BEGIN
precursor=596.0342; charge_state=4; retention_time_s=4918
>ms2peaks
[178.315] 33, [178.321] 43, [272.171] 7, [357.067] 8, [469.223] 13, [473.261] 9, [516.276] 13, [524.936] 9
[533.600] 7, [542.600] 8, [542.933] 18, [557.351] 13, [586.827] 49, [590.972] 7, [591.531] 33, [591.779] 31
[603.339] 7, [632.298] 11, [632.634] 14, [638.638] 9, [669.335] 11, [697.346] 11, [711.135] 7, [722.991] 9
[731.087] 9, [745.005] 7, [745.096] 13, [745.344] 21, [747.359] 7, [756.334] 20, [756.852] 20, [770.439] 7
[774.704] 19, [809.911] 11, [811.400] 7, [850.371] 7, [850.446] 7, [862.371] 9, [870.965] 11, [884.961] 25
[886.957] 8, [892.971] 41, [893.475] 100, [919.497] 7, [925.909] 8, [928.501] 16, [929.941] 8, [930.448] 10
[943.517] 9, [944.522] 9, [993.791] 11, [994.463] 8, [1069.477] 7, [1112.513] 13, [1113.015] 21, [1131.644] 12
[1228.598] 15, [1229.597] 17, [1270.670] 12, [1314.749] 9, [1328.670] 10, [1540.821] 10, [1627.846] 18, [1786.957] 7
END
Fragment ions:
m/z 469.223: y3
m/z 542.600: b14^3
m/z 591.531: precursor-H2O^4
m/z 591.779: precursor-NH3^4
m/z 603.339: c5
m/z 756.334: y6
m/z 756.852: b13^2
m/z 929.941: c16^2
m/z 930.448: c16^2 isotope
m/z 1069.477: z18^2
m/z 1112.513: y9
m/z 1113.015: y19^2
Possible peptides:
1. RAVVC(cam)NIGHFDNEIDTAFM(ox)R | 90%
Calculated mass: 2380.1052 Da; Mass error: +1.0 ppm; Share of listed intensity explained: 20%; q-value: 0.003; Observed mass: 2380.108 Da

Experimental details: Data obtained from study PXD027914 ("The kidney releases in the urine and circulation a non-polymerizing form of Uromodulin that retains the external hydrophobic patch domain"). Sample conditions: organism: Homo sapiens; method: Orbitrap Fusion Lumos, trypsin digest, EThcD. Enzyme used for proteolysis: trypsin. Precursor fragmentation: EThcD.